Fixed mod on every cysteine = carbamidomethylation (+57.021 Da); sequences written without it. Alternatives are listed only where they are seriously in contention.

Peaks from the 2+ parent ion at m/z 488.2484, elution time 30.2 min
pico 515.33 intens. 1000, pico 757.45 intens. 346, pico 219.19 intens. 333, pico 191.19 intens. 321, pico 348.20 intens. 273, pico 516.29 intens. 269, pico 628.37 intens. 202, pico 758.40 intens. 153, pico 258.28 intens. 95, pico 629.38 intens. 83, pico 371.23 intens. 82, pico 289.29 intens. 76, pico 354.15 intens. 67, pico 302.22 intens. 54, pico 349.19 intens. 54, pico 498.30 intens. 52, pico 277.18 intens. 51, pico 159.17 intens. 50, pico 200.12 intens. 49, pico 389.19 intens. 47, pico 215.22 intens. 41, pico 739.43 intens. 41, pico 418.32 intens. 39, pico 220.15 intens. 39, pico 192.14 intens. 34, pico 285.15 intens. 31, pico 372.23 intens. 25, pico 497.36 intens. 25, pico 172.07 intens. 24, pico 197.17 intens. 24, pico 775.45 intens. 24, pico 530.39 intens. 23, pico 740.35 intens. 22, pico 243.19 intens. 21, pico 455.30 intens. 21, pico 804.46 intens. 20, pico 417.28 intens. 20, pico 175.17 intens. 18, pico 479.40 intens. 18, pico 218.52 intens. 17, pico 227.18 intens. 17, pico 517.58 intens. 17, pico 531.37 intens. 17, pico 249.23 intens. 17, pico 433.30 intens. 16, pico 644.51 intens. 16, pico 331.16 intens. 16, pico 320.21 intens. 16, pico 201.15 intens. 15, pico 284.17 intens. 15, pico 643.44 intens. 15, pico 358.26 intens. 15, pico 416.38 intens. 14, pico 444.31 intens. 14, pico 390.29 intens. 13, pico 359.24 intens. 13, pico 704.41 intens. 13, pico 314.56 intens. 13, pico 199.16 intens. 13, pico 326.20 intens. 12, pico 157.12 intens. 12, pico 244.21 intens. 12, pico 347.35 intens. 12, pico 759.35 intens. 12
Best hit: AFEIPEGGR
Reliability: 99%
Alternative assignments: none in contention
Mods: none
Precursor mass error: +0.1 ppm
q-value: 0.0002
Order not fixed by the main ion series: A1-F2, G7-R9
Identified fragments:
pico 515.33 intens. 1000 = y5+, pico 757.45 intens. 346 = y7+, pico 219.19 intens. 333 = b2+, pico 191.19 intens. 321 = a2+, pico 348.20 intens. 273 = b3+, pico 516.29 intens. 269 = y5+ M+1, pico 628.37 intens. 202 = y6+, pico 758.40 intens. 153 = y7+ M+1, pico 258.28 intens. 95 = y5++, pico 629.38 intens. 83 = y6+ M+1, pico 371.23 intens. 82 = ?, pico 289.29 intens. 76 = y3+, pico 354.15 intens. 67 = ?, pico 302.22 intens. 54 = ?, pico 349.19 intens. 54 = ?, pico 498.30 intens. 52 = y5-NH3+, pico 277.18 intens. 51 = ?, pico 159.17 intens. 50 = ?, pico 200.12 intens. 49 = ?, pico 389.19 intens. 47 = ?, pico 215.22 intens. 41 = y2-NH3+, pico 739.43 intens. 41 = y7-H2O+, pico 418.32 intens. 39 = y4+, pico 220.15 intens. 39 = ?, pico 192.14 intens. 34 = ?, pico 285.15 intens. 31 = ?, pico 372.23 intens. 25 = ?, pico 497.36 intens. 25 = y5-H2O+, pico 172.07 intens. 24 = ?, pico 197.17 intens. 24 = ?, pico 775.45 intens. 24 = ?, pico 530.39 intens. 23 = a5+, pico 740.35 intens. 22 = ?, pico 243.19 intens. 21 = ?, pico 455.30 intens. 21 = ?, pico 804.46 intens. 20 = ?, pico 417.28 intens. 20 = ?, pico 175.17 intens. 18 = ?, pico 479.40 intens. 18 = ?, pico 218.52 intens. 17 = ?, pico 227.18 intens. 17 = ?, pico 517.58 intens. 17 = ?, pico 531.37 intens. 17 = ?, pico 249.23 intens. 17 = ?, pico 433.30 intens. 16 = ?, pico 644.51 intens. 16 = ?, pico 331.16 intens. 16 = ?, pico 320.21 intens. 16 = ?, pico 201.15 intens. 15 = ?, pico 284.17 intens. 15 = ?, pico 643.44 intens. 15 = ?, pico 358.26 intens. 15 = ?, pico 416.38 intens. 14 = ?, pico 444.31 intens. 14 = ?, pico 390.29 intens. 13 = ?, pico 359.24 intens. 13 = ?, pico 704.41 intens. 13 = ?, pico 314.56 intens. 13 = ?, pico 199.16 intens. 13 = ?, pico 326.20 intens. 12 = ?, pico 157.12 intens. 12 = ?, pico 244.21 intens. 12 = ?, pico 347.35 intens. 12 = ?, pico 759.35 intens. 12 = ?

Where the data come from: Sample details: organism: enrichment culture (Acetobacterium wieringae and Comamonas sp.); material: cells; medium: H2/bicarbonate minimal medium; treatment: isoprene; time: 10 days. The peptides result from digestion with trypsin. Fragment spectra were generated by HCD and measured on Orbitrap Fusion Lumos. Fragment m/z values are accurate only to about 0.5.